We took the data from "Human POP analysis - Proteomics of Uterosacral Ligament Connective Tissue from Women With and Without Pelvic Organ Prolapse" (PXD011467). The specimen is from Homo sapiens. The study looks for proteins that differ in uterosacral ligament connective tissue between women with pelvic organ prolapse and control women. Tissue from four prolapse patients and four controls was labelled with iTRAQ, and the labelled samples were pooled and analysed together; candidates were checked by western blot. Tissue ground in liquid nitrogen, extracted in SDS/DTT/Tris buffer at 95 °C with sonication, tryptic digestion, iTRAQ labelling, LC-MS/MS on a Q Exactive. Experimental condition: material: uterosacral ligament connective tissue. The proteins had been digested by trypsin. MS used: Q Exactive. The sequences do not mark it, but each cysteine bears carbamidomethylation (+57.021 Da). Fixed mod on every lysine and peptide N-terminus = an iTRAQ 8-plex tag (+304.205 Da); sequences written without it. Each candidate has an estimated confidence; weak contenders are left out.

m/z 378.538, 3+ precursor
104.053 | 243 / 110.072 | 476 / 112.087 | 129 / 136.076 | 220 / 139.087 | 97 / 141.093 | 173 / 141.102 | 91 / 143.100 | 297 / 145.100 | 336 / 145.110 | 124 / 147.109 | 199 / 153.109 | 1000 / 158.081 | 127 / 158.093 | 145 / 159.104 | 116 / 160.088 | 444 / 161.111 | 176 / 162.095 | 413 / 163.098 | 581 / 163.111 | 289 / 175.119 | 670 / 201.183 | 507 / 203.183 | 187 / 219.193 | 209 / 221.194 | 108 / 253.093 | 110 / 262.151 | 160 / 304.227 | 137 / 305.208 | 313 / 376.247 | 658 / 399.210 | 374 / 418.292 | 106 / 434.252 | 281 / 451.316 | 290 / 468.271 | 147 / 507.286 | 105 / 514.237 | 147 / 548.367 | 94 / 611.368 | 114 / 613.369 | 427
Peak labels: 175.119 [y1+], 262.151 [y2+], 399.210 [y3+], 514.237 [y4+], 376.247 [b1+], 507.286 [b2+], 158.093 [y1-NH3+], 104.053 [imm(M)], 110.072 [imm(H)], 112.087 [imm(R-NH3)]
Suggested sequence: AMLDHSR [firm]
Calculated mass: 1132.5966 Da
Explained intensity: 29%
Taxon: Homo sapiens
Specificity: one end was not made by the enzyme
Stretches of unproven order: none